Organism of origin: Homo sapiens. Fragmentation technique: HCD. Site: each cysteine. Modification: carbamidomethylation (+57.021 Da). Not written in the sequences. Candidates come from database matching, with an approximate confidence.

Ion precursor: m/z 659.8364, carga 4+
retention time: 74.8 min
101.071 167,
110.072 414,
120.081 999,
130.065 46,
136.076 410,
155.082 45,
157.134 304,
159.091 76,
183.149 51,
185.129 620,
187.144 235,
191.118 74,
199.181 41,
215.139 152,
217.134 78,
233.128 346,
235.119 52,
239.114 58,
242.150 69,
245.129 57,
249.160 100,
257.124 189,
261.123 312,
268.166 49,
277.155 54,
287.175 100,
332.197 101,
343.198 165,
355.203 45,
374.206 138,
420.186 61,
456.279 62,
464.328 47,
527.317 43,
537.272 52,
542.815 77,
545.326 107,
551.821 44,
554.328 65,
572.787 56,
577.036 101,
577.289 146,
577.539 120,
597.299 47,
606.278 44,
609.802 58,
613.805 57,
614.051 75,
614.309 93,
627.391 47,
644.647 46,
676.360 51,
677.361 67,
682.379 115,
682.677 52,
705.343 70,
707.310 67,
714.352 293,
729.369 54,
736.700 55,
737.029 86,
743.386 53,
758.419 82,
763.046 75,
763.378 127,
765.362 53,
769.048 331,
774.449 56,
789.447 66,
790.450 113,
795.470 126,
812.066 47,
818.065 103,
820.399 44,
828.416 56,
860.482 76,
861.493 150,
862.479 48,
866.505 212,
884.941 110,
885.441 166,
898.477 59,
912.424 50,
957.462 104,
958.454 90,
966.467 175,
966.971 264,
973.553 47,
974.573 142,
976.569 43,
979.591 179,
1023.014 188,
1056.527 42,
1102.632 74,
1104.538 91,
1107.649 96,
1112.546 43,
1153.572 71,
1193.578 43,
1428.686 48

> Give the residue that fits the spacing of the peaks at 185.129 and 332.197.
The spacing comes out at 147.068. That corresponds to phenylalanine (F), residue mass 147.068.

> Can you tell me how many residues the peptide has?
It has 21 residues.

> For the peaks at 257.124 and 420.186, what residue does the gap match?
The gap amounts to 163.062; the matching residue is tyrosine (Y) at residue mass 163.063.

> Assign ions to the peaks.
* 120.081 = immonium F
* 185.129 = b2+
* 110.072 = immonium H
* 136.076 = immonium Y
* 233.128 = int. PY-CO
* 769.048 = y18+++
* 261.123 = int. PY
* 157.134 = a2+
* 714.352 = y11++
* 966.971 = y15++ isotope
* 187.144 = int. LT-CO
* 257.124 = y2+
* 1023.014 = y16++
* 966.467 = y15++
* 885.441 = y14++ isotope
* 215.139 = int. LT
* 577.289 = y18++++ isotope
* 374.206 = int. PYL
* 577.539 = y18++++ 2nd isotope
* 884.941 = y14++
* 957.462 = y7+
* 818.065 = y19+++
* 577.036 = y18++++
* 332.197 = b3+
* 249.160 = int. YL-CO
* 1104.538 = y17++
* 737.029 = y17+++ isotope
* 217.134 = int. FP-CO
* 159.091 = immonium W
* 614.051 = y19++++ isotope
* 705.343 = y11-H2O++
* 707.310 = y5+
* 420.186 = y3+
* 239.114 = y2-H2O+
* 613.805 = y19++++
* 245.129 = int. FP
* 736.700 = y17+++
* 277.155 = int. YL
* 765.362 = int. PYLYNN
* 235.119 = int. PH
* 537.272 = int. PYLY
* 597.299 = y9++
* 644.647 = y15+++
* 820.399 = y6+
* 606.278 = y4+
* 1193.578 = y9+
* 1056.527 = y8+

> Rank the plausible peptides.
{"IAFPYLYNNLPHHVHLTWYHT": 0.99}